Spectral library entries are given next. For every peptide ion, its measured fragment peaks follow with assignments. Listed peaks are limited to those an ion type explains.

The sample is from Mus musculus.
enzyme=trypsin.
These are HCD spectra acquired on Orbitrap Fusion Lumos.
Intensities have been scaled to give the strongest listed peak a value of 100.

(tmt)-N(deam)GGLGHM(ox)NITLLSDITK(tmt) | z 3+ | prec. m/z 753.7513
- 230.170[37] [intact tag]
- 345.197[49] [b1]
- 376.276[41] [y1]
- 383.706[90] [b6²⁺]
- 457.224[66] [b7²⁺]
- 459.241[11] [b3]
- 477.323[62] [y2]
- 514.245[86] [b8²⁺]
- 544.329[13] [a4]
- 570.787[25] [b9²⁺]
- 572.324[22] [b4]
- 590.408[56] [y3]
- 612.306[57] [b10-H2O²⁺]
- 621.311[10] [b10²⁺]
- 629.346[100] [b5]
- 705.434[35] [y4]
- 738.409[20] [a6]
- 766.404[42] [b6]
- 792.466[96] [y5]
- 905.550[72] [y6]
- 1018.634[36] [y7]
- 1119.682[58] [y8]
- 1346.808[8] [y10]
Confidence: near certain

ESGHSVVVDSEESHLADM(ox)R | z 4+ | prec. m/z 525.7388
- 175.119[10] [y1]
- 199.071[9] [b2-H2O]
- 215.103[9] [internal-VD]
- 217.082[11] [b2]
- 225.098[14] [internal-HS]
- 258.156[100] [y2-CH4SO]
- 322.154[45] [y2]
- 393.152[33] [b4-H2O]
- 437.214[9] [internal-HLAD]
- 444.220[26] [y4-CH4SO]
- 480.184[53] [b5-H2O]
- 498.194[16] [b5]
- 508.219[22] [y4]
- 557.304[37] [y5-CH4SO]
- 579.252[67] [b6-H2O]
- 597.263[23] [b6]
- 621.303[18] [y5]
- 678.320[40] [b7-H2O]
- 694.363[25] [y6-CH4SO]
- 696.331[17] [b7]
- 781.394[29] [y7-CH4SO]
- 845.392[9] [y7]
- 910.436[16] [y8-CH4SO]
Confidence: near certain